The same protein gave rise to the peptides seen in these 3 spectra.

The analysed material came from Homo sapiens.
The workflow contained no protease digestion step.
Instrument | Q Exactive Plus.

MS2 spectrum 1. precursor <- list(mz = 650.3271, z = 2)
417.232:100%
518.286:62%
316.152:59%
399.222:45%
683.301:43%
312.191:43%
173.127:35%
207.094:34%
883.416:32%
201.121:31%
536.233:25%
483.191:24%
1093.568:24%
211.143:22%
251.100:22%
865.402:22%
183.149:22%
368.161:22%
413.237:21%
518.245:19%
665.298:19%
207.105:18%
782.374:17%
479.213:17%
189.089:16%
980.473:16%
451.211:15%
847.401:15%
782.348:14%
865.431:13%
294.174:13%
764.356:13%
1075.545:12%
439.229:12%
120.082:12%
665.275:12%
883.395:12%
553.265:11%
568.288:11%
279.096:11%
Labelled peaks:
207.094	y2
417.232	y4
518.286	y5
201.121	b2
316.152	b3
479.213	b4
536.233	b5
683.301	b6
782.374	b7
883.416	b8
980.473	b9
1093.568	b10
189.089	y2-18
399.222	y4-18
665.298	b6-18
764.356	b7-18
865.402	b8-18
1075.545	b10-18
173.127	a2
183.149	int. PL-28
211.143	int. PL
251.100	int. DY-28
279.096	int. DY
312.191	int. TPL
368.161	int. YGF
413.237	int. TPLT
120.082	F immonium
Possible sequences:
* SLDYGFVTPLTS, firm

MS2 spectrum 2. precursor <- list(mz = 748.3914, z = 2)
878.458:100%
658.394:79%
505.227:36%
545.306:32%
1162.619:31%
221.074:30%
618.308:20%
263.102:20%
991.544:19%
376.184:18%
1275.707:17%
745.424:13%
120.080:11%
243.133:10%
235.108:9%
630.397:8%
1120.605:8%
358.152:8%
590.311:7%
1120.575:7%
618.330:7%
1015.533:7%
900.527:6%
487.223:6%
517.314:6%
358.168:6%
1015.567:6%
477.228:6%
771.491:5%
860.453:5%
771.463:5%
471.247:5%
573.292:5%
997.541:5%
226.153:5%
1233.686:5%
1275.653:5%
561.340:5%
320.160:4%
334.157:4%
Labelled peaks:
221.074	y2
334.157	y3
878.458	y8
991.544	y9
1120.575	y10
1233.686	y11
263.102	b2
376.184	b3
505.227	b4
618.308	b5
1015.533	b9
1162.619	b10
1275.707	b11
860.453	y8-18
358.168	b3-18
487.223	b4-18
997.541	b9-18
573.292	b10-17^2
235.108	a2
477.228	a4
590.311	a5
226.153	int. PK
243.133	int. LE
320.160	int. TAF
545.306	int. PKTAF
120.080	F immonium
Possible sequences:
* FDLEIPKTAFISD, firm

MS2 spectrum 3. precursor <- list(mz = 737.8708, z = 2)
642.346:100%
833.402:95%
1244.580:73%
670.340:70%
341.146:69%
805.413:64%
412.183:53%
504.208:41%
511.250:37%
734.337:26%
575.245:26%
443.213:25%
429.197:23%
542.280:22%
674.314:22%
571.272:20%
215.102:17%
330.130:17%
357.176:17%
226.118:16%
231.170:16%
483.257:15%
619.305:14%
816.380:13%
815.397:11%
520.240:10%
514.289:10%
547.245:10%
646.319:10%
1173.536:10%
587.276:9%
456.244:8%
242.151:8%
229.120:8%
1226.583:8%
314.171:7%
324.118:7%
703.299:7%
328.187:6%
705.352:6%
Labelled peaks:
231.170	y2
642.346	y6
805.413	y7
215.102	b2
314.171	b3
429.197	b4
542.280	b5
670.340	b6
833.402	b7
1173.536	b10
1244.580	b11
815.397	b7-18
816.380	b7-17
514.289	a5
226.118	int. PQ
229.120	int. DL
242.151	int. LQ
328.187	int. VDL
330.130	int. DVD
341.146	int. PQD
357.176	int. DLQ
412.183	int. PQDA
443.213	int. DVDL
456.244	int. VDLQ
504.208	int. YPQD
511.250	int. PQDAV
520.240	int. DLQY
Possible sequences:
* VDVDLQYPQDAVL, firm

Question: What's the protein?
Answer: Inter-alpha-trypsin inhibitor heavy chain H1 (ITIH1, P19827).

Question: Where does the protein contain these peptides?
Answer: FDLEIPKTAFISD (87-99), VDVDLQYPQDAVL (481-493), SLDYGFVTPLTS (597-608).

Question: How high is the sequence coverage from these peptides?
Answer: They cover 4% of the protein, 38 of its 911 residues.